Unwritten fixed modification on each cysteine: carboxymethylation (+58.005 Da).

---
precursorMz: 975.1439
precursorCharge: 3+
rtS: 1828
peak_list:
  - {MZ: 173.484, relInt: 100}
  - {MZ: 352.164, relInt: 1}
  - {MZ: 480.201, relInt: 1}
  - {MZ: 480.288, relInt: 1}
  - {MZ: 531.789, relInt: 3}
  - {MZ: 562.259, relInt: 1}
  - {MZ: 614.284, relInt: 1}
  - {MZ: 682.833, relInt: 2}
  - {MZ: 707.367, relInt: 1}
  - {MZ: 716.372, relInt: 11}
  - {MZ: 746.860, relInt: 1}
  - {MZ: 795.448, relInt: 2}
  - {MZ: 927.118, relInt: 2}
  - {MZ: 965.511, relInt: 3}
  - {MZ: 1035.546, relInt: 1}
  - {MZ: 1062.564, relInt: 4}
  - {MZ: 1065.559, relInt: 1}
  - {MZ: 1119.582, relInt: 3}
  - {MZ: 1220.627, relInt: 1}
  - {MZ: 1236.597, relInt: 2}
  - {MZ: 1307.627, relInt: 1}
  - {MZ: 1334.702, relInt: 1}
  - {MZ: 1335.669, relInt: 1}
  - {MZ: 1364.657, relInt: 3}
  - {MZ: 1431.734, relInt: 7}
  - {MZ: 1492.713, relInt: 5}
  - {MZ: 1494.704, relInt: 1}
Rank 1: GAP(ox)GEKGEGGPP(ox)GIAGQPGGTGPP(ox)GPP(ox)GPQGVK
Match confidence: very low, 30%
Next best: none of these, medium, 70%
Fragment annotation: 531.79 is y11^2; 562.26 is b13^2; 614.28 is internal-P(ox)GEKGE; 682.83 is b16^2; 707.37 is y16-H2O^2; 716.37 is y16^2; 746.86 is b17^2; 795.45 is y8; 965.51 is y10; 1062.56 is y11; 1119.58 is y12; 1220.63 is y13; 1236.60 is b14; 1307.63 is b15; 1364.66 is b16; 1431.73 is y16; 1492.71 is b17

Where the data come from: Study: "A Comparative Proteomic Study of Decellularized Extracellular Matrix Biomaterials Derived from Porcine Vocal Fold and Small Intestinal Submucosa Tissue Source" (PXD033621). The analysed material came from Sus scrofa. Enzyme used for proteolysis: trypsin. The instrument was Orbitrap Fusion.